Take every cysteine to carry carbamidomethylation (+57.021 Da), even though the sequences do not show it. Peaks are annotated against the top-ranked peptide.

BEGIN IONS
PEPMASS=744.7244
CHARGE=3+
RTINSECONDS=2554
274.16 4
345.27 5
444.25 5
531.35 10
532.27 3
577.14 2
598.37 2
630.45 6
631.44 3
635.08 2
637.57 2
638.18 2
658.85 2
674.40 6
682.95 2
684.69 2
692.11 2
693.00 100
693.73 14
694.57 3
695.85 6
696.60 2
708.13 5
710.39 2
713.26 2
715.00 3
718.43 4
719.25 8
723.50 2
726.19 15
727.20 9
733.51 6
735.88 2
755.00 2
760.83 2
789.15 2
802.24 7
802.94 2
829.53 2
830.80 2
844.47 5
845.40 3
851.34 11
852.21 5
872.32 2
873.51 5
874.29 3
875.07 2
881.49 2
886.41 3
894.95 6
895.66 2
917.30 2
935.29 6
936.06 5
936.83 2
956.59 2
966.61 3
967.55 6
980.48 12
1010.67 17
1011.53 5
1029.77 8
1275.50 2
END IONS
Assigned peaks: 274.16 -> y2, 345.27 -> y3, 444.25 -> y4, 531.35 -> y5, 532.27 -> y5 M+1, 630.45 -> y6, 631.44 -> y6 M+1, 844.47 -> y8, 845.40 -> y8 M+1, 851.34 -> b15^2+, 894.95 -> b16^2+, 980.48 -> b18^2+, 1010.67 -> y18^2+
Matches:
* VIPCGYEIEDVIN(+0.98)VVSVAVR [probable, 85%]
* none of these [outside chance, 15%]
Elemental formula: C99H162N24O32S
Error: +0.3 ppm
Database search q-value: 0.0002
Measured neutral mass: 2231.151 Da

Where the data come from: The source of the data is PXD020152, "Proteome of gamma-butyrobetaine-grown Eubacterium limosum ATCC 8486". The sample originates from Eubacterium limosum. Conditions of this sample: strain: ATCC 8486; genome: CP019962.1; material: cells; treatment: gamma-butyrobetaine as growth substrate; dose: 50 mM; medium: defined anaerobic low salt medium. Digestion protease: trypsin. The instrument in this experiment was Orbitrap Fusion. Fragment masses are of low resolution, good to about 0.5 m/z.